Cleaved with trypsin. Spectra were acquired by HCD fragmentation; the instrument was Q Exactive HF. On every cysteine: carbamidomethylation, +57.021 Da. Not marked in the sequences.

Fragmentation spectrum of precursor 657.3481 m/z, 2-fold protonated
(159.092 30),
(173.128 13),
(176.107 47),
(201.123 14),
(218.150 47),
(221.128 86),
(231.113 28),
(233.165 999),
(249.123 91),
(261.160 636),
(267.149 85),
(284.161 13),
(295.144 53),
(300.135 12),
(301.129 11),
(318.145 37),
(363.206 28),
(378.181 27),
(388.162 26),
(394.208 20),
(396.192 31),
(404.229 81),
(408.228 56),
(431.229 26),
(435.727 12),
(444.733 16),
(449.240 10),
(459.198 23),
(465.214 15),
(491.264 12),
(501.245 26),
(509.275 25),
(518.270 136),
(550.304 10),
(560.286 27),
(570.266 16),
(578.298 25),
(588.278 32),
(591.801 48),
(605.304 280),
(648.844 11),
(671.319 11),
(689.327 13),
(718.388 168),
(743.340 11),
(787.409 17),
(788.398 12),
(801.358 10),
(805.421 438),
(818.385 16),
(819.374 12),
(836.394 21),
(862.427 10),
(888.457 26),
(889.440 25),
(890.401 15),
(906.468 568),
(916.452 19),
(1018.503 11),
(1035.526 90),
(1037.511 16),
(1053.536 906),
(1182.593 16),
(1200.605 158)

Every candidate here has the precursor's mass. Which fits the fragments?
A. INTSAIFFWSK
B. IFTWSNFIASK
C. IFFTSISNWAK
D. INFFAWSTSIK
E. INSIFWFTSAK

IFFTSISNWAK, candidate C.

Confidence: near certain, 99%
Ion assignments:
mz,ion
233.165,a_2
1053.536,y_9
261.160,b_2
906.468,y_8
805.421,y_7
605.304,y_5
718.388,y_6
1200.605,y_10
518.270,y_4
249.123,internal FT
1035.526,y_9-H2O
221.128,internal FT-CO
267.149,internal FF-CO
404.229,y_3
408.228,b_3
295.144,internal FF
591.801,y_10-H2O 2+
218.150,y_2
588.278,y_5-NH3
396.192,internal FFT
159.092,Imm-W
231.113,internal FT-H2O
378.181,internal FFT-H2O
388.162,internal SNW
888.457,y_8-H2O
501.245,y_4-NH3
889.440,y_8-NH3
578.298,b_5-H2O
509.275,b_4
459.198,internal SNWA
394.208,y_7-H2O 2+
787.409,y_7-H2O
444.733,y_8-H2O 2+
1182.593,y_10-H2O
201.123,y_2-NH3
491.264,b_4-H2O
788.398,y_7-NH3
301.129,internal NW
449.240,internal FTSI